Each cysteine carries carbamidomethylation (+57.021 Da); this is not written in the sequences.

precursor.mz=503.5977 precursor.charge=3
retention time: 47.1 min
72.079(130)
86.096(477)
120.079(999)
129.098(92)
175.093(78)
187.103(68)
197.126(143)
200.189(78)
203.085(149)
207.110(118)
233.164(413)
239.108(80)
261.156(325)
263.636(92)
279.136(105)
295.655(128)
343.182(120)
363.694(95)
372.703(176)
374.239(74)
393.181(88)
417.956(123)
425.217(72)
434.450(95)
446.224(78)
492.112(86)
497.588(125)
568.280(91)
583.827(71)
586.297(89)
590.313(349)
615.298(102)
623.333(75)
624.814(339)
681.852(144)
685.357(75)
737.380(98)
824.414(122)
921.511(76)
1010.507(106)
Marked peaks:
72.08  imm. V
86.10  imm. L/I
120.08  imm. F
233.16  a_2+
261.16  b_2+
343.18  b_6++
374.24  y_3+
497.59  prec-H2O+++
568.28  b_10++
586.30  b_5+
590.31  y_5+
624.81  b_11++
685.36  b_6+
737.38  y_6+
824.41  y_7+
1010.51  y_9+
Likeliest peptide: FITHSVSFSEINK (very strong)
Mods: none
Formula: C69H105N17O21
Error: +2.8 ppm
Backbone bonds with an ion: 8 of 12
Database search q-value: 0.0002
Neutral mass: 1507.771 Da

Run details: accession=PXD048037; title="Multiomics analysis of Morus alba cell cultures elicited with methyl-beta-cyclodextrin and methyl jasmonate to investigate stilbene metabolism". Sample species: Morus alba. Experimental condition: material: suspension culture cells; extract: total protein, phenol extraction, tryptic digest. The protein sample was treated with trypsin for digestion. Fragmentation by CID; spectra measured on 6550 iFunnel Q-TOF LC/MS.